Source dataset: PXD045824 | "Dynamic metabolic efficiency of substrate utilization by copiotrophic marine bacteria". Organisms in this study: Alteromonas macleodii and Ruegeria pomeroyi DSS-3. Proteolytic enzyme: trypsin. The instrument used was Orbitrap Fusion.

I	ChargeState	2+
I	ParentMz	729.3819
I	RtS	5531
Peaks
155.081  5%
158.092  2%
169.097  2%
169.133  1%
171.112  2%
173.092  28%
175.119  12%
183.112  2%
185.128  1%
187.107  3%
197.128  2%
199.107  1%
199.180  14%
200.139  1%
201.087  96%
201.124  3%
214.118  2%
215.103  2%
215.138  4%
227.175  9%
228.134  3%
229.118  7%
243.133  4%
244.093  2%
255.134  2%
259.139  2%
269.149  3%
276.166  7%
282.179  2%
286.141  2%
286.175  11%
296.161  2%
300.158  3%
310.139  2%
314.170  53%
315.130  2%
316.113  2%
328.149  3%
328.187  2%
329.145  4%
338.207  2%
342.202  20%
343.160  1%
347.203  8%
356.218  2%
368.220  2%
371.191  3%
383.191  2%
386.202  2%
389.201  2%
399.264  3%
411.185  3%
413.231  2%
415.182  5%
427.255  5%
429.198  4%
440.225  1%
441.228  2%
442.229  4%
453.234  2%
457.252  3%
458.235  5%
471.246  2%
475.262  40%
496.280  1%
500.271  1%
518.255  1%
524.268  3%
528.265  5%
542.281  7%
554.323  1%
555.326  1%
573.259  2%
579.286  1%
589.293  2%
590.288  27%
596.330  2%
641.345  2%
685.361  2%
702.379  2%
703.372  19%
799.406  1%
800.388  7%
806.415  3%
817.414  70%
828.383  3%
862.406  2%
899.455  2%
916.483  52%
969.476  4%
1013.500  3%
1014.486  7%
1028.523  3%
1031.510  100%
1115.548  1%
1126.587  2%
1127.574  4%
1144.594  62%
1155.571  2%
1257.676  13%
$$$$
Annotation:
158.09: y1-NH3
173.09: a2
175.12: y1
187.11: int DV-CO
199.18: int IL-CO
200.14: int NL-CO
201.09: b2
201.12: int LD-CO
214.12: int VN
215.10: int DV
215.14: int EI-CO
227.18: int IL
228.13: int NL
229.12: int LD
243.13: int EI
244.09: int DQ
259.14: y2-NH3
276.17: y2
286.18: a3
296.16: b3-H2O
314.17: b3
315.13: int DQA
328.19: int LDV
329.15: int DVN
338.21: int EIL-H2O
342.20: int ILD
343.16: int NLD
347.20: y3
356.22: int EIL
427.26: b4
442.23: int LDVN
457.25: y4-H2O
458.24: y4-NH3
471.25: int EILD
475.26: y4
524.27: b5-H2O
542.28: b5
573.26: y5-NH3
590.29: y5
641.35: b6
685.36: y6-H2O
703.37: y6
799.41: y7-H2O
800.39: y7-NH3
817.41: y7
899.46: y8-NH3
916.48: y8
1013.50: y9-H2O
1014.49: y9-NH3
1031.51: y9
1126.59: y10-H2O
1127.57: y10-NH3
1144.59: y10
1257.68: y11
First choice: AEILDVNLDQATR
Estimated confidence: 0.99
Formula: C61H104N18O23; Mass error: -2.0 ppm; Stretches of unproven order: A1-E2